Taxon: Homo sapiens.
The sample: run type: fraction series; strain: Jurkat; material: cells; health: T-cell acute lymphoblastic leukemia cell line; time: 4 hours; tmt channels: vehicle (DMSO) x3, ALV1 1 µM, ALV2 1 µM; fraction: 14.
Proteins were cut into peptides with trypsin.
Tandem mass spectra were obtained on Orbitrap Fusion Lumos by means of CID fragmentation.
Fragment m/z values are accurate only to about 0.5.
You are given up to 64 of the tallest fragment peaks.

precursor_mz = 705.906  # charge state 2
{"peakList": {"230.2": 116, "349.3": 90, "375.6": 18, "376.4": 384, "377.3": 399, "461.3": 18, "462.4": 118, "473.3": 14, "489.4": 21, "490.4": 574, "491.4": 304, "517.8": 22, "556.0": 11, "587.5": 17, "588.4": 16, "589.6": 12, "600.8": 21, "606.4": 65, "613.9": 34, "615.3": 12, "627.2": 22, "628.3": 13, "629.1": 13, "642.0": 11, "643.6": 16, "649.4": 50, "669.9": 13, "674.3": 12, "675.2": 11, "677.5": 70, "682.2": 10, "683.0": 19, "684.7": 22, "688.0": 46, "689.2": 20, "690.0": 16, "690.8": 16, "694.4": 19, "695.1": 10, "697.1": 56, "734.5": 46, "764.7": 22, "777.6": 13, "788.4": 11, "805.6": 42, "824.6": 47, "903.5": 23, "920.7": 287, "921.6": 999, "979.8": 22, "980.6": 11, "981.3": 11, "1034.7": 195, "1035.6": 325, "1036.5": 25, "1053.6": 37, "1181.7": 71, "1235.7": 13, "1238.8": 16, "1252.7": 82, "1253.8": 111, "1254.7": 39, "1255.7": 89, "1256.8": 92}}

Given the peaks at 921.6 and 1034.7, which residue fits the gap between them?
Delta = 113.1; match: leucine or isoleucine (L/I) (residue mass 113.1).

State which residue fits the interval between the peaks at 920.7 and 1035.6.
The two peaks differ by 114.9; this matches aspartate (D), residue mass 115.0.

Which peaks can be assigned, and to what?
376.4: y1, 606.4: y3, 677.5: y4, 824.6: y5, 921.6: y6, 1034.7: y7, 517.8: y7++, 377.3: b1, 490.4: b2, 734.5: b4, 805.6: b5, 920.7: b6, 1035.6: b7, 903.5: y6-H2O, 349.3: a1, 462.4: a2, 697.1: parent-H2O++, 1036.5: b7 M+1

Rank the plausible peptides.
(tmt)-FLPFADDK(tmt) (99%)

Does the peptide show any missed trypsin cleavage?
No missed cleavages.

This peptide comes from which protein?
X-ray repair cross-complementing protein 6 (XRCC6, P12956), residues 436 to 443.